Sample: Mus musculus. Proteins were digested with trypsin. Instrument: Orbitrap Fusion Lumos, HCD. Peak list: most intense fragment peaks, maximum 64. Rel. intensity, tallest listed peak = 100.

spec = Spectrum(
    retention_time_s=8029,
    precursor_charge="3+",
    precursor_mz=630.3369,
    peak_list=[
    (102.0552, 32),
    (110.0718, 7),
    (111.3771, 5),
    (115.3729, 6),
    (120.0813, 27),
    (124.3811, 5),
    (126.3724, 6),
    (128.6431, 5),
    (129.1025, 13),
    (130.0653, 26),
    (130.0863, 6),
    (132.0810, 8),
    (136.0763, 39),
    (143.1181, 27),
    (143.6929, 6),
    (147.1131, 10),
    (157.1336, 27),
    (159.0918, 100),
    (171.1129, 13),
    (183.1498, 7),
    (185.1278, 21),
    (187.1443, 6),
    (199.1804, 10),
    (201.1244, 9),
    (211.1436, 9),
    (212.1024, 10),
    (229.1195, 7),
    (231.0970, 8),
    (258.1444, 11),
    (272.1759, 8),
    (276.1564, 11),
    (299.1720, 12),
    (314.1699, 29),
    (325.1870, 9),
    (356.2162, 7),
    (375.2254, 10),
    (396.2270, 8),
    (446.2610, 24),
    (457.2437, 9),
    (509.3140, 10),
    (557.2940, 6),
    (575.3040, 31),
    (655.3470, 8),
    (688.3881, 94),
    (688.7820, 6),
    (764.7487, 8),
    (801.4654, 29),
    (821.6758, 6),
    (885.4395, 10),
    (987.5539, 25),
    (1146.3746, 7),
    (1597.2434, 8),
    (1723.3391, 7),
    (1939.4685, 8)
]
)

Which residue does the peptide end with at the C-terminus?
It is lysine (K).

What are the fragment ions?
y1 147.1131 | y2 276.1564 | y3 375.2254 | y4 446.2610 | y5 575.3040 | y6 688.3881 | y7 801.4654 | y8 987.5539 | b2 185.1278 | b3 299.1720 | b4 396.2270 | b5 509.3140 | y1-H2O 129.1025 | y1-NH3 130.0863 | y2-H2O 258.1444 | y5-H2O 557.2940 | b6-NH3 655.3470 | b8-NH3 885.4395 | a2 157.1336 | internal-AV-CO 143.1181 | internal-AV 171.1129 | internal-PL-CO 183.1498 | internal-VQ[+0.9840]-CO 201.1244 | internal-PL 211.1436 | internal-NP 212.1024 | internal-VQ[+0.9840] 229.1195 | internal-TE 231.0970 | internal-LEA 314.1699 | internal-NPL 325.1870 | internal-ILE 356.2162 | imm. E 102.0552 | imm. Y 136.0763 | imm. W 159.0918

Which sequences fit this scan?
- LANPLYTEWILEAVQ[+0.9840]K: 99%

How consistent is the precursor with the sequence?
The expected m/z is 630.3400, making the error -4.9 ppm.